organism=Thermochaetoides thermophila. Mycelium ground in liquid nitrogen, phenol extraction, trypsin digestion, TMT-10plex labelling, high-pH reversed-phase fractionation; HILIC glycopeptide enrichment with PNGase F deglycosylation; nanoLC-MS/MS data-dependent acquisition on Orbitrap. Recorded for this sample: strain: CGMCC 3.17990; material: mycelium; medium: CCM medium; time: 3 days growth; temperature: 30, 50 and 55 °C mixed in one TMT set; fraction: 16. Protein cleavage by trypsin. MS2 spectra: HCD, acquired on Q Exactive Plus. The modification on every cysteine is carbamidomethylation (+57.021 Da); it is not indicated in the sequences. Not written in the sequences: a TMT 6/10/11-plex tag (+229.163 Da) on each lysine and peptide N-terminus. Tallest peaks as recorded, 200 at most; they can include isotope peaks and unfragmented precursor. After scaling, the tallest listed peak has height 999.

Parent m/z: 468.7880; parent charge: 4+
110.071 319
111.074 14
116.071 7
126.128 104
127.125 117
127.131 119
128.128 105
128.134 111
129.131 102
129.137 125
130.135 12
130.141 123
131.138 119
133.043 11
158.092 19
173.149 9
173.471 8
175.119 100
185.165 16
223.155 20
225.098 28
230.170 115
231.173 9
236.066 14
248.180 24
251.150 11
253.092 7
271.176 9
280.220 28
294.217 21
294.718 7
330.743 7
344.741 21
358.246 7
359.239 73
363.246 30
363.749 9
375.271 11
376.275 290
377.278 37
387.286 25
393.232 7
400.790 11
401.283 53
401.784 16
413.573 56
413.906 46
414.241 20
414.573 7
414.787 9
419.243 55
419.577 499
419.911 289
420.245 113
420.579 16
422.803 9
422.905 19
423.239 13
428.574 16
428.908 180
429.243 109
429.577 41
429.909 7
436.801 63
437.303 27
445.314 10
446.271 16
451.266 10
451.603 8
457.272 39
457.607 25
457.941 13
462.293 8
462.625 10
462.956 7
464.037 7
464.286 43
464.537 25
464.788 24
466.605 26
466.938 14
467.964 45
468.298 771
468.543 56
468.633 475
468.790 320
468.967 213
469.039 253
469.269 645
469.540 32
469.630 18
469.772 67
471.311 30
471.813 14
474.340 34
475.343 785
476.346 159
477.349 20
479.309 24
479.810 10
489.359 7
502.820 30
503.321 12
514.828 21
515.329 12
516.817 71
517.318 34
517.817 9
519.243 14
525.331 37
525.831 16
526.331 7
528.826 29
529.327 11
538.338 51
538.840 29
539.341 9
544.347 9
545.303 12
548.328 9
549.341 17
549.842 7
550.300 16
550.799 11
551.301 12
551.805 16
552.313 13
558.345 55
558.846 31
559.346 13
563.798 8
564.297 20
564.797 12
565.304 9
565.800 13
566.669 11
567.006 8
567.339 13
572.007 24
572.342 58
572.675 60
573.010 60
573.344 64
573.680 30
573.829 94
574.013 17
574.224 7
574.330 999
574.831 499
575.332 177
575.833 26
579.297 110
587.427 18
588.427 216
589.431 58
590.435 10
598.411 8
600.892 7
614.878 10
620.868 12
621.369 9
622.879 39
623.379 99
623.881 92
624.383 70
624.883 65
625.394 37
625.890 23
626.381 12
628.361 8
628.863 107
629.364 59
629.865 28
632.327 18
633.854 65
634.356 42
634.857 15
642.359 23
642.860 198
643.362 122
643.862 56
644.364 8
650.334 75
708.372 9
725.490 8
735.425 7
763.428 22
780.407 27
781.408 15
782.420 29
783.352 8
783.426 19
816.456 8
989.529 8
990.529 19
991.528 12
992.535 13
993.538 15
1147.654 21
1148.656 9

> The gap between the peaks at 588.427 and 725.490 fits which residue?
Here the gap is 137.063, a match for histidine (H) with its residue mass of 137.059.

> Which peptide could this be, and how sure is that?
{"KTIACDHIVK": 0.99}

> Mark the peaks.
110.07  immonium H
111.07  immonium H iso1
126.13  tag reporter
127.13  tag reporter
127.13  tag reporter
128.13  tag reporter
128.13  tag reporter
129.13  tag reporter
129.14  tag reporter
130.14  tag reporter
130.14  tag reporter
131.14  tag reporter
133.04  immonium C(cam)
223.16  internal HI-28
225.10  internal DH-28
230.17  intact tag
231.17  intact tag iso1
251.15  internal HI
253.09  internal DH
294.22  b1^2
294.72  b1^2 iso1
344.74  b2^2
363.25  y4^2
363.75  y4^2 iso1
376.28  y1
377.28  y1 iso1
401.28  b3^2
401.78  b3^2 iso1
428.91  b7^3
429.24  b7^3 iso1
429.58  b7^3 iso2
429.91  b7^3 iso3
436.80  b4^2
437.30  b4^2 iso1
464.29  precursor-18^4
464.54  precursor-18^4 iso1
464.79  precursor-18^4 iso2
466.61  b8^3
466.94  b8^3 iso1
468.79  precursor^4
469.04  precursor^4 iso1
475.34  y2
476.35  y2 iso1
477.35  y2 iso2
516.82  b5^2
517.32  b5^2 iso1
517.82  b5^2 iso2
574.33  b6^2
574.83  b6^2 iso1
575.33  b6^2 iso2
575.83  b6^2 iso3
587.43  b1
588.43  y3
589.43  y3 iso1
590.44  y3 iso2
633.85  b7-18^2
634.36  b7-18^2 iso1
634.86  b7-18^2 iso2
642.86  b7^2
643.36  b7^2 iso1
643.86  b7^2 iso2
644.36  b7^2 iso3
725.49  y4
1147.65  b6
1148.66  b6 iso1

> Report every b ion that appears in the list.
b1, b2, b3, b4, b5, b6, b7 and b8.

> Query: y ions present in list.
y1, y2, y3 and y4.

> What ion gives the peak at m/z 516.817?
Ion b5^2 is the peak at m/z 516.817: the first 5 residues (KTIAC), charge 2+.